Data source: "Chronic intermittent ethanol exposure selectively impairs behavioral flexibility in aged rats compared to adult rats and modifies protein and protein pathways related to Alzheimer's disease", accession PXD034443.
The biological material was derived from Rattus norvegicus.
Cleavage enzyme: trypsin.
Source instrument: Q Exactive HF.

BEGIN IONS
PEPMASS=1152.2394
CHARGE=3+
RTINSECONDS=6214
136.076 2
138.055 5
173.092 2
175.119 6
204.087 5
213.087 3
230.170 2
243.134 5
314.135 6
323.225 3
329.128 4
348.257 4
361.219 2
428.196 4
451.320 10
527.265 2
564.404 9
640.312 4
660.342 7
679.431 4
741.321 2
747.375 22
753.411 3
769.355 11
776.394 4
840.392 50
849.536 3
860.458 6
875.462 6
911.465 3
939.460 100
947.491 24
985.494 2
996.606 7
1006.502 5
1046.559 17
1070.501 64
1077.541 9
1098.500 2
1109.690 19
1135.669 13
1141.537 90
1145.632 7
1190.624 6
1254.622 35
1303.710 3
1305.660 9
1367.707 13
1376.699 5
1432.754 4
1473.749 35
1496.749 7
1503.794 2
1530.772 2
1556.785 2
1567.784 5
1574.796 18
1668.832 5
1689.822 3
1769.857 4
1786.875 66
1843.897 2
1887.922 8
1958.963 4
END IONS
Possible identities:
- (tmtpro)-MGM(ox)EAVMALLEATPDTPAC(cam)VVSLSGNQSVR | 70%
- (tmtpro)-M(ox)GMEAVMALLEATPDTPAC(cam)VVSLSGNQSVR | 30%
Too few site-determining ions to place the modification firmly.
Taxon: Rattus norvegicus
Matched peaks, assuming the first: int AT 173.092, y_1 175.119, int PD 213.087, int LE 243.134, int TPD 314.135, int PAC(cam) 329.128, y_3 361.219, int PAC(cam)V 428.196, int PAC(cam)VV 527.265, b_3 640.312, y_6 660.342, y_7 747.375, b_4 769.355, b_5-CH4SO 776.394, b_5 840.392, y_8 860.458, b_6-CH4SO 875.462, a_6 911.465, b_6 939.460, y_9 947.491, b_7-CH4SO 1006.502, y_10 1046.559, b_7 1070.501, b_8-CH4SO 1077.541, b_8 1141.537, y_11 1145.632, b_9-CH4SO 1190.624, b_9 1254.622, b_10-CH4SO 1303.710, y_12 1305.660, b_10 1367.707, y_13 1376.699, b_11-CH4SO 1432.754, y_14 1473.749, b_11 1496.749, b_12-CH4SO 1503.794, y_15-H2O 1556.785, b_12 1567.784, y_15 1574.796, b_13 1668.832, y_16 1689.822, y_17-NH3 1769.857, y_17 1786.875, y_18 1887.922, y_19 1958.963